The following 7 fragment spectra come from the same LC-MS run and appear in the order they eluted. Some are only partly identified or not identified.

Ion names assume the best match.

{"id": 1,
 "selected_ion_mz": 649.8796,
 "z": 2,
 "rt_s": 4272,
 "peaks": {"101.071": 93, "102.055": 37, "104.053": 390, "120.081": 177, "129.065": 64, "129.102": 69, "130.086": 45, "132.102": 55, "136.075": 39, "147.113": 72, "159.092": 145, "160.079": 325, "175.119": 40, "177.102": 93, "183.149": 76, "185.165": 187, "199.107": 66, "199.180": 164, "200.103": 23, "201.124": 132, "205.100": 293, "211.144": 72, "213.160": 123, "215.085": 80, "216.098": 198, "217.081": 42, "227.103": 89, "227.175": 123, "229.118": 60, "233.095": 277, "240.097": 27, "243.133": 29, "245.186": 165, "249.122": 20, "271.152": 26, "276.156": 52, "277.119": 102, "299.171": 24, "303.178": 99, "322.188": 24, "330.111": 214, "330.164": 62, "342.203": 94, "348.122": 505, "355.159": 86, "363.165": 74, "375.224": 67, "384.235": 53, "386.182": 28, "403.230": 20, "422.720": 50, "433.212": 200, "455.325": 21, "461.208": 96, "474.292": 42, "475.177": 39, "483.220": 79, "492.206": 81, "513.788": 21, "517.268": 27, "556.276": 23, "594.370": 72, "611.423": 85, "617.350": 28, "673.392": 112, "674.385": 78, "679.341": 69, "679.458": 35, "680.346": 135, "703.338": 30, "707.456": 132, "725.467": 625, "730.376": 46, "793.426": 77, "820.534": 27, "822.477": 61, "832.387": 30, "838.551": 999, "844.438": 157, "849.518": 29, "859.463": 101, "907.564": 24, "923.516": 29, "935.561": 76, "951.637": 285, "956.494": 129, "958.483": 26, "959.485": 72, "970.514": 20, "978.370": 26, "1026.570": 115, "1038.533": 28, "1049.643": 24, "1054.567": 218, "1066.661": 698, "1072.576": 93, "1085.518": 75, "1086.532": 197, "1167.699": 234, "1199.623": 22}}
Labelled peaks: 104.053 = imm M, 132.102 = y1, 183.149 = PI-CO internal, 201.124 = DI-CO internal, 205.100 = a2, 211.144 = PI internal, 215.085 = b2-H2O, 217.081 = TD internal, 227.175 = y2-H2O, 229.118 = DI internal, 233.095 = b2, 245.186 = y2, 271.152 = NR internal, 330.111 = b3-H2O, 330.164 = TDI internal, 342.203 = DII internal, 348.122 = b3, 384.235 = INR internal, 422.720 = b7++, 433.212 = a4, 455.325 = y4, 461.208 = b4, 556.276 = b5-H2O, 611.423 = y5, 725.467 = y6, 838.551 = y7, 844.438 = b7, 951.637 = y8, 1026.570 = a9, 1049.643 = y9-NH3, 1054.567 = b9, 1066.661 = y9, 1167.699 = y10
Best match: MTDIINRPILL [confident]
Monoisotopic mass: 1297.7428 Da
Intensity explained: 57%
Bonds covered: 9 of 10
Source protein: asparagine--tRNA ligase (SMACR_02218, A0A8S8ZUV0)
Order not shown by the fragments: P8-I9

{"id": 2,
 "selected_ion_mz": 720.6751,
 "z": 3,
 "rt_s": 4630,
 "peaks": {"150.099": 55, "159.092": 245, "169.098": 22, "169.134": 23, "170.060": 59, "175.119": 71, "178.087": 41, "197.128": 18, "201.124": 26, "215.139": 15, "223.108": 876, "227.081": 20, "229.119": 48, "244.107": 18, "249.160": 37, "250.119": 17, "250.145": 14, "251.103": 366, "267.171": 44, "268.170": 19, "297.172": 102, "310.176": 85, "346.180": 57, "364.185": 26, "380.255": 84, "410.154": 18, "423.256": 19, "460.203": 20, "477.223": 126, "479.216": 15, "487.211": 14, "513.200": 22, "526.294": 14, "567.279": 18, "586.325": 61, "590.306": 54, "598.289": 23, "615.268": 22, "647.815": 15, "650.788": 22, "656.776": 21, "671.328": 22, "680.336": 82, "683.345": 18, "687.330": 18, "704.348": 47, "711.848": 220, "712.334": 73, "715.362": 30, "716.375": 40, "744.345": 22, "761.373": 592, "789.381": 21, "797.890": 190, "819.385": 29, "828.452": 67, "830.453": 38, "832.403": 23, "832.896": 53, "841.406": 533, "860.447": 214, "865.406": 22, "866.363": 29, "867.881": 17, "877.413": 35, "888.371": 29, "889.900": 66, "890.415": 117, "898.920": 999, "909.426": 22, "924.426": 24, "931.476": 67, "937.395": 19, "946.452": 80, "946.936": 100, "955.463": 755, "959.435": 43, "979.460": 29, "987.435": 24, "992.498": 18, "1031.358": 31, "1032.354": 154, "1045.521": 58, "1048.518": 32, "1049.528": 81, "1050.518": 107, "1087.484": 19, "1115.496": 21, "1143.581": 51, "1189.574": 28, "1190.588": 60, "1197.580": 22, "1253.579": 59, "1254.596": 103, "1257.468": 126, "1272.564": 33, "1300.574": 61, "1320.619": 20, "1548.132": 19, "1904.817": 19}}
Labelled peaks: none
Best match: not identified

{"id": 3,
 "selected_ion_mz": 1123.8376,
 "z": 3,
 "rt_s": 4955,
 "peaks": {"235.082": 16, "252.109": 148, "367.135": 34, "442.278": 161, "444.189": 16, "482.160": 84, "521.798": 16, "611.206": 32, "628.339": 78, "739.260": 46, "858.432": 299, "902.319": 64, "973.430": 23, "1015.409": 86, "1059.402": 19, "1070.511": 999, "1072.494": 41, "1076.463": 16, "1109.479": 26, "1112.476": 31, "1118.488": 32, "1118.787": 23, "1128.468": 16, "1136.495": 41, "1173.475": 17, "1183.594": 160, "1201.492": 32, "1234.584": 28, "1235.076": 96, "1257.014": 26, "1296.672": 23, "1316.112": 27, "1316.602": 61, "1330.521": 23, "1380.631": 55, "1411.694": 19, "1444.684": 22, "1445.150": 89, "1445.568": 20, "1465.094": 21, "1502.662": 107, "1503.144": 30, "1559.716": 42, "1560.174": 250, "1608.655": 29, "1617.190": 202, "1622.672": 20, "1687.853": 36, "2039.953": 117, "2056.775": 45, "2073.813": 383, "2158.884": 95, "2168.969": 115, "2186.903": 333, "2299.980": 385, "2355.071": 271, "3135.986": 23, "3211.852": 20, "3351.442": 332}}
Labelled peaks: none
Best match: no reliable match

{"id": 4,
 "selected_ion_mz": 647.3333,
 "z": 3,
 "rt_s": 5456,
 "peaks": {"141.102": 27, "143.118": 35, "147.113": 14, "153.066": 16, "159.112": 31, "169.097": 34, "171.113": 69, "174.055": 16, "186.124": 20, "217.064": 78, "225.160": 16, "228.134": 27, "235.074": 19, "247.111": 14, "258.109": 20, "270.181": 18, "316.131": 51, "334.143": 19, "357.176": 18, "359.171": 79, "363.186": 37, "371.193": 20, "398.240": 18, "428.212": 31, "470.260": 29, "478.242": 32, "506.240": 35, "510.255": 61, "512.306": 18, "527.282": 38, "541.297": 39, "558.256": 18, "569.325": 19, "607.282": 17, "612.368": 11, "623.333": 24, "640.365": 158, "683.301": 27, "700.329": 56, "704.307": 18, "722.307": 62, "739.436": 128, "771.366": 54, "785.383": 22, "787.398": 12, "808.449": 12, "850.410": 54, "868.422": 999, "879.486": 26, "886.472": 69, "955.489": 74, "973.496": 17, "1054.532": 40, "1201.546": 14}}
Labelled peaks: 141.102 = PA-CO internal, 143.118 = a2, 147.113 = y1, 169.097 = PA internal, 171.113 = b2, 217.064 = M(ox)S-H2O internal, 228.134 = VQ internal, 235.074 = M(ox)S internal, 247.111 = VM(ox) internal, 258.109 = QE internal, 270.181 = b3, 316.131 = VM(ox)S-H2O internal, 334.143 = VM(ox)S internal, 357.176 = VQE internal, 359.171 = PAW(kyn) internal, 363.186 = y3, 371.193 = QEL internal, 398.240 = b4, 428.212 = AVQE internal, 470.260 = VQEL internal, 506.240 = PAW(kyn)F internal, 510.255 = y4, 527.282 = b5, 607.282 = PAW(kyn)FT internal, 612.368 = a6, 623.333 = b6-NH3, 640.365 = b6, 683.301 = y5-NH3, 700.329 = y5, 739.436 = b7, 771.366 = y6, 850.410 = y7-H2O, 868.422 = y7, 886.472 = b8, 955.489 = b9-H2O, 973.496 = b9, 1201.546 = y10
Best match: VAVQELVM(ox)SVPAW(kyn)FTDK [fairly confident]
Monoisotopic mass: 1938.9761 Da
Intensity explained: 86%
Bonds covered: 14 of 16
Source protein: Heat shock protein Hsp88 (SMACR_01721, A0A8S8ZYJ1)
Order not shown by the fragments: V1-A2, T15-D16

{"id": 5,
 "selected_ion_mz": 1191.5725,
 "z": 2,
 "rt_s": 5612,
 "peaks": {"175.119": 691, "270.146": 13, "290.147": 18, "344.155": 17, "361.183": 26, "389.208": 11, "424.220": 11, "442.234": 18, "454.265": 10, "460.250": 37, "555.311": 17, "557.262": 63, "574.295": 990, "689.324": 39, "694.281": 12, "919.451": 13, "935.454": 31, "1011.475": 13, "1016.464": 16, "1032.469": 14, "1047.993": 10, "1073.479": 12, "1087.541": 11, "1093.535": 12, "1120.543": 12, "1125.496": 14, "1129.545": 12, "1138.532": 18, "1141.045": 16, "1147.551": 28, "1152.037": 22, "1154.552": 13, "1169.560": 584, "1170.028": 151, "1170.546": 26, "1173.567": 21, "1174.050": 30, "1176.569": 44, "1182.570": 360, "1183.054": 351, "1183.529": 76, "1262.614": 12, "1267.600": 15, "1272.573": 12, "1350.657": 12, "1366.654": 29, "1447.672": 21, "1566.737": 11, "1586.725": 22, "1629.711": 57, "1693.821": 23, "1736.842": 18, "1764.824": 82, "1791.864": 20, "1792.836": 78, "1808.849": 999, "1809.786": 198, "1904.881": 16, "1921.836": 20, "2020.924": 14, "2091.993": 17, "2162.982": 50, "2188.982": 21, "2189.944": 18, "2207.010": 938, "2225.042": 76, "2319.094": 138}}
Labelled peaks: none
Best match: no peptide assigned

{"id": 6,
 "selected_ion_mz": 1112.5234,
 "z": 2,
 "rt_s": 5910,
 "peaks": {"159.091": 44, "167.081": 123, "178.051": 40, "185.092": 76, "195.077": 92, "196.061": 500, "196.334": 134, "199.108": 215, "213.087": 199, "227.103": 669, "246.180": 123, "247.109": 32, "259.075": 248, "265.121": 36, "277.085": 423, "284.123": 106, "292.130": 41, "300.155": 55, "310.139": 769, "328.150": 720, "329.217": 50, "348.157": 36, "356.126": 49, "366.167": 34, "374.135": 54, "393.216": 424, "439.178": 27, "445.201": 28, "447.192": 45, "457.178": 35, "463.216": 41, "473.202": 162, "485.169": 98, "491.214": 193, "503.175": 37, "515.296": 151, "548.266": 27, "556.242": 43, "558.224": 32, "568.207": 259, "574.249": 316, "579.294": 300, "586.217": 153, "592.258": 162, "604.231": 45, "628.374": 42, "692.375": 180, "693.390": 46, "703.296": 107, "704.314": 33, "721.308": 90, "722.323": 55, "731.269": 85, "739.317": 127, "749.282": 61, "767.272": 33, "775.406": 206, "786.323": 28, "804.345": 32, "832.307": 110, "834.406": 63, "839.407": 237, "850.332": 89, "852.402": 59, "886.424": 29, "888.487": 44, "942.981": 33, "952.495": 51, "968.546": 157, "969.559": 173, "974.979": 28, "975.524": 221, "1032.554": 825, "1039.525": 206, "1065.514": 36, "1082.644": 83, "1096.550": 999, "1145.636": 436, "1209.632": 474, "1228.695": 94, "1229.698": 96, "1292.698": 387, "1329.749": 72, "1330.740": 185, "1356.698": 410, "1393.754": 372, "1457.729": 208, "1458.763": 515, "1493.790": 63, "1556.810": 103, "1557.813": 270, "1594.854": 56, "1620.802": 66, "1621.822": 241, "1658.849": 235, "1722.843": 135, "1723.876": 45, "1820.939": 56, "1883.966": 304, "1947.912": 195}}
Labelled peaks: 159.091 = imm W, 213.087 = b2-CH4SO, 246.180 = y2, 259.075 = b2-H2O, 277.085 = b2, 310.139 = b3-CH4SO, 328.150 = PET internal, 356.126 = b3-H2O, 374.135 = b3, 439.178 = b4-CH4SO, 485.169 = b4-H2O, 491.214 = PETY internal, 503.175 = b4, 586.217 = b5-H2O, 592.258 = PETYT internal, 604.231 = b5, 749.282 = b6-H2O, 839.407 = y6, 850.332 = b7-H2O, 952.495 = y7, 1039.525 = y8, 1096.550 = y9, 1209.632 = y10, 1356.698 = y11, 1457.729 = y12, 1620.802 = y13
Best match: EM(ox)PETYTFLGSLMLWM(diox)VK [tentative]; or EM(ox)PETYTFLGSLM(diox)LWMVK [doubtful]; or EM(ox)PETYTFLGSLMLW(diox)MVK [doubtful]
Too few site-determining ions to place the modification firmly.
Source protein: NmrA-like domain-containing protein (SMACR_05656, A0A8S8ZG92)

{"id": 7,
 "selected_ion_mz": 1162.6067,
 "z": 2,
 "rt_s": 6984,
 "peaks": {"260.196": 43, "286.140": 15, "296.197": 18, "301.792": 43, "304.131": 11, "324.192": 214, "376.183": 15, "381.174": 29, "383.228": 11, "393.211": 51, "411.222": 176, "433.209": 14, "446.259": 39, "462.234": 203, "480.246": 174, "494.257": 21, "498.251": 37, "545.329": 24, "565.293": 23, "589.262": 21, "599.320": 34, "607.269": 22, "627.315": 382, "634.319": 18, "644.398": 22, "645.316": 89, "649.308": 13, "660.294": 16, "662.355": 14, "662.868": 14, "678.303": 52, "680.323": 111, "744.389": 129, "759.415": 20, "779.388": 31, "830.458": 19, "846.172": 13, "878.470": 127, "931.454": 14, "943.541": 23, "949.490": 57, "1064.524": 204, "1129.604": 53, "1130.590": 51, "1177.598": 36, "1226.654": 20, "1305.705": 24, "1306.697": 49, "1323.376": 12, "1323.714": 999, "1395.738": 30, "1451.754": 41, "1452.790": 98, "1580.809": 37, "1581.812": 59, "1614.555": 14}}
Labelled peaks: 260.196 = y2, 286.140 = VEG internal, 296.197 = a3, 324.192 = b3, 376.183 = FVE internal, 381.174 = PPGE internal, 383.228 = a4, 393.211 = b4-H2O, 411.222 = b4, 433.209 = FVEG internal, 446.259 = y4, 480.246 = b5-H2O, 494.257 = PPGEL internal, 498.251 = b5, 545.329 = y5, 565.293 = PPGELA internal, 627.315 = b6-H2O, 644.398 = y6, 645.316 = b6, 662.355 = y13++, 744.389 = b7, 759.415 = y7, 830.458 = y8, 943.541 = y9, 1129.604 = y11, 1177.598 = b12-H2O, 1226.654 = y12, 1305.705 = y13-H2O, 1306.697 = y13-NH3, 1323.714 = y13, 1451.754 = y15, 1580.809 = y16, 1581.812 = y16 iso1
Best match: (pyro)-EIVSSFVEGAPPGELADVVADIK [leaning]

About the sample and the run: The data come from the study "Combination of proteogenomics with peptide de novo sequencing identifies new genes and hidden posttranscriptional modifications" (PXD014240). Origin (species): Sordaria macrospora. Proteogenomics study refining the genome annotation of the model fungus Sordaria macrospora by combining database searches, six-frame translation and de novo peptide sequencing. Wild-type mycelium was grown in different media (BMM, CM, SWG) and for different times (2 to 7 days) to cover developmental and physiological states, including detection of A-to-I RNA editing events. Experimental condition: strain: R19027 (wild type); genotype: wild type; genome: PRJNA391581; material: mycelium; time: 7 days; medium: BMM liquid medium; method: trypsin digestion, pH 8. The peptides result from digestion with trypsin.